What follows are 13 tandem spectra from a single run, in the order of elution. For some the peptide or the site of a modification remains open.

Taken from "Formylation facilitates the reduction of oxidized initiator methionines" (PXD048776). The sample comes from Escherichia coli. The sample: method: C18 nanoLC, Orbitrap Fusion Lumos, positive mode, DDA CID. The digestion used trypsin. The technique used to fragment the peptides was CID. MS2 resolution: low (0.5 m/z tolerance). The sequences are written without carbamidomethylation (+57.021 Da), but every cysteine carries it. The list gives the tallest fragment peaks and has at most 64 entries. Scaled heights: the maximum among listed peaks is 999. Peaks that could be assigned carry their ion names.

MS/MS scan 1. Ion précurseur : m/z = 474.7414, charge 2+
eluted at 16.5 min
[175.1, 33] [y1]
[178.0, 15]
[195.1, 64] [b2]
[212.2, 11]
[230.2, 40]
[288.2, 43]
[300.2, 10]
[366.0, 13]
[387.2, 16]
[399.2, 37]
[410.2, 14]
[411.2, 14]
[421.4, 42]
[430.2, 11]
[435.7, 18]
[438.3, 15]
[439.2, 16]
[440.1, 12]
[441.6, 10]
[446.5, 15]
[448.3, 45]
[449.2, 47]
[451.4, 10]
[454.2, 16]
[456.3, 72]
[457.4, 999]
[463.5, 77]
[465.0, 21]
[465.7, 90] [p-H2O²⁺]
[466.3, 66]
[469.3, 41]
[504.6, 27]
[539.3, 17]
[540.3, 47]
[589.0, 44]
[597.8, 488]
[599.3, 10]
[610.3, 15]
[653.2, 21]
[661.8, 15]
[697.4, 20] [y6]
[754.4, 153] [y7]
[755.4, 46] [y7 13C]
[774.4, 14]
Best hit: GHGSAQHVR
Confidence in the match: probable
Other candidates: none

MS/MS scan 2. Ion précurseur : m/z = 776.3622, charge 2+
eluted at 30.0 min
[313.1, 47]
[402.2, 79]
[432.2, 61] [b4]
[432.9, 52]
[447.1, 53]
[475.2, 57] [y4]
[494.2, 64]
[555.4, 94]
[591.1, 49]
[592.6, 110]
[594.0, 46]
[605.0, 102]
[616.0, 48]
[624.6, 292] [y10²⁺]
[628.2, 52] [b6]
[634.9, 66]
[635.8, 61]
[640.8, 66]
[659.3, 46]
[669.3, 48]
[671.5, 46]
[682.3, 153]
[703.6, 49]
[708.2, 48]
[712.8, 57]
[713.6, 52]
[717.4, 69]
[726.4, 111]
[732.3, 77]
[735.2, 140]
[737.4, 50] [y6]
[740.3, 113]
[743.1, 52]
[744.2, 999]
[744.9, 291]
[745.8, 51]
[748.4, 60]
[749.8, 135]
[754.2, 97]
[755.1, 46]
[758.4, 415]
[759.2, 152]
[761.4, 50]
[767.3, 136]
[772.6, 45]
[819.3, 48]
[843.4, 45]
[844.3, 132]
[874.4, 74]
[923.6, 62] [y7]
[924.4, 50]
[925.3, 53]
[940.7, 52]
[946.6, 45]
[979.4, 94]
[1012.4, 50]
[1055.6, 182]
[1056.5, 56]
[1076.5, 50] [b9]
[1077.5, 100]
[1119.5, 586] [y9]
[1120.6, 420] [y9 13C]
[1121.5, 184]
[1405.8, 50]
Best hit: TSDKPVWM(+15.99)DQAEK as its M+1 isotope
Confidence in the match: possible
Other candidates: none

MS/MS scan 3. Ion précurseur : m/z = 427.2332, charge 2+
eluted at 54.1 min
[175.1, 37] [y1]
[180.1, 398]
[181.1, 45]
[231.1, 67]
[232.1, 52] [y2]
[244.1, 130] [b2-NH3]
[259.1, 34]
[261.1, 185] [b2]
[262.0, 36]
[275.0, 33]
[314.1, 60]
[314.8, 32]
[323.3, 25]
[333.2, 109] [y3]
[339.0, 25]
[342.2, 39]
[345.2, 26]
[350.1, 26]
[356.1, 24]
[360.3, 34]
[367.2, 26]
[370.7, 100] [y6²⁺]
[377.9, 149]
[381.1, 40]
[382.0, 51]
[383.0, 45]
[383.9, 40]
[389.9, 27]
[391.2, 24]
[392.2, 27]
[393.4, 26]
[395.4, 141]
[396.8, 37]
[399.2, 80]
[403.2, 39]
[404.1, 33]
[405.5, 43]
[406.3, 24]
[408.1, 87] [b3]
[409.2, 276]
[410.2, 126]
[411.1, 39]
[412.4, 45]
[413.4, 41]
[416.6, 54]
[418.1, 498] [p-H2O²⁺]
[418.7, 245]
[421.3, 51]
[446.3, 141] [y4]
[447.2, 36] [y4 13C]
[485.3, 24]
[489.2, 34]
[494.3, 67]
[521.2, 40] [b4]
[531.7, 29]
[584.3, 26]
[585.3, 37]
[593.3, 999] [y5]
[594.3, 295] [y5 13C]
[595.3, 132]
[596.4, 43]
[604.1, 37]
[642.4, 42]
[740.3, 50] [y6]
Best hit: LM(+15.99)FLTGR
Confidence in the match: confident
Other candidates: none

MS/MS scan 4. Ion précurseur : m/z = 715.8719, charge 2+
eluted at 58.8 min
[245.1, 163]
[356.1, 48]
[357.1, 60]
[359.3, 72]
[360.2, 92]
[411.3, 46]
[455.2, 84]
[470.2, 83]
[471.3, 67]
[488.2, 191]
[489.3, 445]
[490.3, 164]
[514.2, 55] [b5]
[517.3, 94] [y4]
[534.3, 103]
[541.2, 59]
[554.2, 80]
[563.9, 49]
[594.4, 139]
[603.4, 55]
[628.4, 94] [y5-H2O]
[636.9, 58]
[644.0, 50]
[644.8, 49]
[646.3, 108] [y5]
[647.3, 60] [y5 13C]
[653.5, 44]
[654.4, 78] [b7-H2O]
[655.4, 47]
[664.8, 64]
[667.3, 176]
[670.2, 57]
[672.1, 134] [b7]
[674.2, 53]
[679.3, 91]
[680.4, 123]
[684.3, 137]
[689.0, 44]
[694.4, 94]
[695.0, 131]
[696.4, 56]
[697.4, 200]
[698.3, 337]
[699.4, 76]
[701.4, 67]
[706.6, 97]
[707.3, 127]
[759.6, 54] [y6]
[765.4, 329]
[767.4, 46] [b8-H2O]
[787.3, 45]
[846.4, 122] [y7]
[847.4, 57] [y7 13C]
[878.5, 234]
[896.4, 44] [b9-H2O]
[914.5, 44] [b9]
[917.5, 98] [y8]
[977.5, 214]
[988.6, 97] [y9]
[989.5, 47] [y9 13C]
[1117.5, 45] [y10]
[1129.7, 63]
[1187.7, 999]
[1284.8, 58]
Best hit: EALEAASIEELQK
Confidence in the match: probable
Other candidates: none

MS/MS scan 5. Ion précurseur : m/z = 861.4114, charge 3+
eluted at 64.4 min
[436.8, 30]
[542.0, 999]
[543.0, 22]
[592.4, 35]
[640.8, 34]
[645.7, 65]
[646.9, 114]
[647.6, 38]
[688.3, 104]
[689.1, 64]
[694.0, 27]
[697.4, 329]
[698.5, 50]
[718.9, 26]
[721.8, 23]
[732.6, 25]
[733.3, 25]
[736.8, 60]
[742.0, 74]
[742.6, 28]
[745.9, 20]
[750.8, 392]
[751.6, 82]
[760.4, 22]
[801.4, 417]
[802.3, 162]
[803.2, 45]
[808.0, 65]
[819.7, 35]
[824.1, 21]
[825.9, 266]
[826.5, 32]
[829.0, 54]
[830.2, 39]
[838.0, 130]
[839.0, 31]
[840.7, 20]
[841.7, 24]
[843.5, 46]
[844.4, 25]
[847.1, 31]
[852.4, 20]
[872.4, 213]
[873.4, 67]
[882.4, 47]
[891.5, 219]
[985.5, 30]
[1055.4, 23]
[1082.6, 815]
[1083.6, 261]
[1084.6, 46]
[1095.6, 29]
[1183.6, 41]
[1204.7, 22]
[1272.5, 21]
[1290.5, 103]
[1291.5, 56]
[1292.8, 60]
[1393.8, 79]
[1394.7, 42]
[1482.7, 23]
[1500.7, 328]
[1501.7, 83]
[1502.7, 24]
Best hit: none found

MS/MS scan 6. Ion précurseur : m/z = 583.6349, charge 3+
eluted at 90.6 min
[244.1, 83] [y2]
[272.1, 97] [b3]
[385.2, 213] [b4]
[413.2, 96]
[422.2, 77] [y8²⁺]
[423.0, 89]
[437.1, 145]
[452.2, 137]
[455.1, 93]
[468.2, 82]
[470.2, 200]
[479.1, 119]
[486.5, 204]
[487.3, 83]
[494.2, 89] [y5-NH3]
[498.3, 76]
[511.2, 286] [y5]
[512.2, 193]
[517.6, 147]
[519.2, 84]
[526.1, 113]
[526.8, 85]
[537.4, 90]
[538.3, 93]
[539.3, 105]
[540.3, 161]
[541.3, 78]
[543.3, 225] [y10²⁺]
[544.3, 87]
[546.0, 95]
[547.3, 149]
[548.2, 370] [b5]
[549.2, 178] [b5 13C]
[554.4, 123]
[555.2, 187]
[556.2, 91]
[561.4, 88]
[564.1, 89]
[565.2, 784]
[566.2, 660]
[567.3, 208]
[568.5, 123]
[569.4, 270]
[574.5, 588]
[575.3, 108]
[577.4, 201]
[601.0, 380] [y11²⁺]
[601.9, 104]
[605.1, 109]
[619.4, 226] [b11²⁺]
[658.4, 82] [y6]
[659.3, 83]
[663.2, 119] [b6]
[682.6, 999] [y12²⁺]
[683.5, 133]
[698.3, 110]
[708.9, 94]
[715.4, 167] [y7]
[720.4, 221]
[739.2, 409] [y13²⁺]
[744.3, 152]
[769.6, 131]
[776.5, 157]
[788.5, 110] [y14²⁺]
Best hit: GDVIYDIEQGFPVAPK as its M+1 isotope
Confidence in the match: confident
Other candidates: none

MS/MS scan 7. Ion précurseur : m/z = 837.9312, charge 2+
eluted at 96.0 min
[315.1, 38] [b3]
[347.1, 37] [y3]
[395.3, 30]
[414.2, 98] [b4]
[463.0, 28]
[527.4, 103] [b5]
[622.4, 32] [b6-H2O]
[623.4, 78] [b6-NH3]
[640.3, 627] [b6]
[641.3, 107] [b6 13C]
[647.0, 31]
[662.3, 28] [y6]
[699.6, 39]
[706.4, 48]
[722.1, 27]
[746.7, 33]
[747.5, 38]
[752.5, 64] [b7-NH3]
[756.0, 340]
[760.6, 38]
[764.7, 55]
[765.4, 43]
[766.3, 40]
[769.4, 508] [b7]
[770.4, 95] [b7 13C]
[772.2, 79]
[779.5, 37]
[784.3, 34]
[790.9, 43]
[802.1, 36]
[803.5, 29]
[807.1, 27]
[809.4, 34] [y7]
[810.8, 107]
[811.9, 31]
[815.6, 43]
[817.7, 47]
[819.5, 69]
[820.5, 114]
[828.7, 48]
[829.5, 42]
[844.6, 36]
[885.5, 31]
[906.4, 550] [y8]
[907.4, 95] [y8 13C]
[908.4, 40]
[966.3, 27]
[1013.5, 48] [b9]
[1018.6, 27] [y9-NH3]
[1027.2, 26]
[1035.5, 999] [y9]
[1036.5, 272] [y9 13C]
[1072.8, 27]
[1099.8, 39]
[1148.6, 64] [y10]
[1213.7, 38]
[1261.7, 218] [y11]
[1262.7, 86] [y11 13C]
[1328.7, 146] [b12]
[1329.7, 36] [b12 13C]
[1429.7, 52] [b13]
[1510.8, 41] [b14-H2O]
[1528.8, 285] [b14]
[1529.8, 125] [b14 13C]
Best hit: DQAVLIEPFDTVTVQ
Confidence in the match: confident
Other candidates: none

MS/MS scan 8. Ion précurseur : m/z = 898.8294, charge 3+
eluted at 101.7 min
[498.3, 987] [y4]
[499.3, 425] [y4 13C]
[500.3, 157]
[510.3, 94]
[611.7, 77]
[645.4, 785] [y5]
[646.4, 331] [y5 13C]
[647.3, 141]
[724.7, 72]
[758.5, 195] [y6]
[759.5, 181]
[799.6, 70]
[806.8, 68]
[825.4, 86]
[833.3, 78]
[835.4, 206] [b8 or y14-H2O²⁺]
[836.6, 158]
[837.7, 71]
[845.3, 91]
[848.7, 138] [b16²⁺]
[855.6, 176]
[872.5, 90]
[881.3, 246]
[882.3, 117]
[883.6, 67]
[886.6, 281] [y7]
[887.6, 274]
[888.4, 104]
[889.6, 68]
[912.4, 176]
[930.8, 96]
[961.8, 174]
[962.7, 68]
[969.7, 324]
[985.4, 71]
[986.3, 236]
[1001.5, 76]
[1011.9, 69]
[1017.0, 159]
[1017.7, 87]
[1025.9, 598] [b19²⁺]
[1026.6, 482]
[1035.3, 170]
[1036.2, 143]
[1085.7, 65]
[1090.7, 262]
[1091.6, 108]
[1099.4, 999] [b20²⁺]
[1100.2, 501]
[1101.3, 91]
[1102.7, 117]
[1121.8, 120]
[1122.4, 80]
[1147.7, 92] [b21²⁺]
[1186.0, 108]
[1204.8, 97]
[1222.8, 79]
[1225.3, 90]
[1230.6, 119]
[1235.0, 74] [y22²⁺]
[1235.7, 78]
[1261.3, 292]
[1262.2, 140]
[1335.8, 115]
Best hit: LIVKPNAVN(+0.98)GELSEDDIQLFPLLR
Confidence in the match: likely
Other candidates: LIVKPN(+0.98)AVNGELSEDDIQLFPLLR (unlikely); LIVKPNAVNGELSEDDIQ(+0.98)LFPLLR (unlikely)

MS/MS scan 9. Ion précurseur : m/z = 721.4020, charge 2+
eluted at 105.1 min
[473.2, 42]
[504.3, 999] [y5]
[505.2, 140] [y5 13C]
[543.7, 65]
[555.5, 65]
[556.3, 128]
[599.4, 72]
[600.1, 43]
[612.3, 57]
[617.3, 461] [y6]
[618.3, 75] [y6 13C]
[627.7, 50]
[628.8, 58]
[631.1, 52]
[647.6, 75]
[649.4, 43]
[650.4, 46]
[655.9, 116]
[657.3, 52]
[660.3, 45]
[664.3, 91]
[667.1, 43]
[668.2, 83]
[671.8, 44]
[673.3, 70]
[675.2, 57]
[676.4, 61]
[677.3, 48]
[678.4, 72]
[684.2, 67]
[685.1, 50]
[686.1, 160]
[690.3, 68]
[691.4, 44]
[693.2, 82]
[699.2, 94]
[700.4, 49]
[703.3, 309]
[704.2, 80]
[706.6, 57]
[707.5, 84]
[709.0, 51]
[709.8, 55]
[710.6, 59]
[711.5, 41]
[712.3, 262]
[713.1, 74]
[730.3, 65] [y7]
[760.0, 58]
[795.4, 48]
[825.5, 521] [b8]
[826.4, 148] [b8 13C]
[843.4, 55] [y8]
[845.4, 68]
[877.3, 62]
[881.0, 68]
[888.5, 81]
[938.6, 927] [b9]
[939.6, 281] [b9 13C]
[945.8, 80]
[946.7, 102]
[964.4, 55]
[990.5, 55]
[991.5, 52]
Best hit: IIDGAELLIPM(+15.99)AGL
Confidence in the match: likely
Other candidates: none

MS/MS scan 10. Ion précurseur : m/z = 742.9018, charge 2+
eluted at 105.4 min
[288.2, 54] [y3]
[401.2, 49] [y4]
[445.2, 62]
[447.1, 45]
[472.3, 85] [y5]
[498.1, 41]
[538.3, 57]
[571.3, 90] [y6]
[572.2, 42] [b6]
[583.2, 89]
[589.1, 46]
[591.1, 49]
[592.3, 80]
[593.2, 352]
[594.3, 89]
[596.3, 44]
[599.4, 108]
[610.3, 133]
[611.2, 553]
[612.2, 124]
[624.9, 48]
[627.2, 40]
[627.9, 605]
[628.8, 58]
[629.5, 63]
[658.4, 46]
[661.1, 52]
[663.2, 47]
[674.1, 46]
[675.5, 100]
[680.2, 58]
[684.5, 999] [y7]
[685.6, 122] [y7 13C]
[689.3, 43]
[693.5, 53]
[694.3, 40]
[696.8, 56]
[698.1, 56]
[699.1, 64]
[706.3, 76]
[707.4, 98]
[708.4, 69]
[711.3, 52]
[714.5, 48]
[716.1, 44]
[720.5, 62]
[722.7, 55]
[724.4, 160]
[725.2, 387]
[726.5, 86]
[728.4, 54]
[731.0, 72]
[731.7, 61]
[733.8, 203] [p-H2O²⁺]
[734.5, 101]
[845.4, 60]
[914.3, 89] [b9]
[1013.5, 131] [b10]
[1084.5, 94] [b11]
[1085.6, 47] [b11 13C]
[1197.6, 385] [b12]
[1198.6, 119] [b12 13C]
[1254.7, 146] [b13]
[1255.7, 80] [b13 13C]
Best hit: DAGINTDNIVALGLV
Confidence in the match: confident
Other candidates: none

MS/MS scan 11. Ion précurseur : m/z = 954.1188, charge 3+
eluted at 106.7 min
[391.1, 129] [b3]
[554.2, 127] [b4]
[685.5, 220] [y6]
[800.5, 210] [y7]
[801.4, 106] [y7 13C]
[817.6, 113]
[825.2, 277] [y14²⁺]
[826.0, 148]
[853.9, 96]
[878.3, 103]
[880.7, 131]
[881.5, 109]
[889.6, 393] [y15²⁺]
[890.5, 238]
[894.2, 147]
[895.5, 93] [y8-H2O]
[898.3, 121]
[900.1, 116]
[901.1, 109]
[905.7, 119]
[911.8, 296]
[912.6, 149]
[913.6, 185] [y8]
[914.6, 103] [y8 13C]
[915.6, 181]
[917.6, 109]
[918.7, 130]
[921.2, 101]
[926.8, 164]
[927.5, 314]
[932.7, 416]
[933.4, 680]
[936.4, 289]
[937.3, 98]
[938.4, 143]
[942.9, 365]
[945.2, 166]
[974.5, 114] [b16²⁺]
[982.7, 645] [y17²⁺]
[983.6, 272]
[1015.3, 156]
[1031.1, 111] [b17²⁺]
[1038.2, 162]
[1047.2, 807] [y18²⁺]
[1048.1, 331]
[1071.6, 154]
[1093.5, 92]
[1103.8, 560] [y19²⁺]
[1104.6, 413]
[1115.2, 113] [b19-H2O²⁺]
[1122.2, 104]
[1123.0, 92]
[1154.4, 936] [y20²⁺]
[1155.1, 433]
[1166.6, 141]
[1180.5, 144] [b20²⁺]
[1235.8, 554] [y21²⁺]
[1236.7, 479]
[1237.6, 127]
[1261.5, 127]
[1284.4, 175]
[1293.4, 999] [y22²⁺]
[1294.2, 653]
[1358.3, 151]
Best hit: M(+15.99)QDYTLEADEGRDM(+31.99)MLLDALIQLK
Confidence in the match: possible
Other candidates: M(+15.99)QDYTLEADEGRDMM(+31.99)LLDALIQLK (possible)

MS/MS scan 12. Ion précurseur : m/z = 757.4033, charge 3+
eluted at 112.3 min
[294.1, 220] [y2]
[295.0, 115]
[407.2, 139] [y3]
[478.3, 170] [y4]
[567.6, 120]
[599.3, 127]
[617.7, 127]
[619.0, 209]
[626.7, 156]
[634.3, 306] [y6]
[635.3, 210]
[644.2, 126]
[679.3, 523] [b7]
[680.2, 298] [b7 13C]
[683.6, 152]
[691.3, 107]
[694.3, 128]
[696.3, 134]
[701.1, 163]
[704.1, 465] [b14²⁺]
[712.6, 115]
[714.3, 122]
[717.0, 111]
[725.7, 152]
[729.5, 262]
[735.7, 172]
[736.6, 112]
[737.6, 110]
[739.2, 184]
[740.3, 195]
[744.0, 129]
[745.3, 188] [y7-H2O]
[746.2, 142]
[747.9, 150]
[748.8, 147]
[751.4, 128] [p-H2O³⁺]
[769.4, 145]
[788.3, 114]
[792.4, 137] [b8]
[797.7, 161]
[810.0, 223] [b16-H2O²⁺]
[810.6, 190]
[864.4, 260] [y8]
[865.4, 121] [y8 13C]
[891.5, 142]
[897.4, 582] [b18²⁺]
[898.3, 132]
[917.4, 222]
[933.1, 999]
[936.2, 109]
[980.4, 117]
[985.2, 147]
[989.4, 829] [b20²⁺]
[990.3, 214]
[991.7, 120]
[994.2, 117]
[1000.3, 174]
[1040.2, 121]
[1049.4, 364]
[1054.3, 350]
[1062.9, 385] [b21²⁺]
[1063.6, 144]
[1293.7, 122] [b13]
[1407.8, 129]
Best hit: GQVPALLLDDGTLLTEGVAIM(+15.99)Q
Confidence in the match: probable
Other candidates: none

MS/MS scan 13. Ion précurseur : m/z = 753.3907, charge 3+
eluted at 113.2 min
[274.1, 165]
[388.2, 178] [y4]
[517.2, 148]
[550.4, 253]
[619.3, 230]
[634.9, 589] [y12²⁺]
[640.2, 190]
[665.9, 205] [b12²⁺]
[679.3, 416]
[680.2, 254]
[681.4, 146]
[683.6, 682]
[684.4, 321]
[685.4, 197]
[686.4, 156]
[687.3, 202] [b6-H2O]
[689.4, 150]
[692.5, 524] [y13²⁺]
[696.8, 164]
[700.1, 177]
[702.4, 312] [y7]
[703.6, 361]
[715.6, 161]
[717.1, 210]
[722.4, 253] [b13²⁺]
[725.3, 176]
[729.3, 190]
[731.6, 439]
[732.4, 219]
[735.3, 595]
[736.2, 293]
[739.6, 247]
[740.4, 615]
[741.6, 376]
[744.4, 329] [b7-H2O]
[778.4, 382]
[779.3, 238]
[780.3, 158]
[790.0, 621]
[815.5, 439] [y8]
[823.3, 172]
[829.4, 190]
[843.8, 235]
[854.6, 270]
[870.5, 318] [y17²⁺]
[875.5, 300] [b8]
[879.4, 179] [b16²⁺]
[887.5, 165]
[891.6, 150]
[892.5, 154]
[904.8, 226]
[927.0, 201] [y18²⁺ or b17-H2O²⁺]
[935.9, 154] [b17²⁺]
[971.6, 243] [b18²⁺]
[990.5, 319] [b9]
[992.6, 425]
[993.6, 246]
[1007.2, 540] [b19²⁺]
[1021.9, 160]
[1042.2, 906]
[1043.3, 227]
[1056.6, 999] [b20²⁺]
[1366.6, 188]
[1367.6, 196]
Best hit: EM(+31.99)LIADGIDPNELLNSLAAVK
Confidence in the match: unlikely
Other candidates: none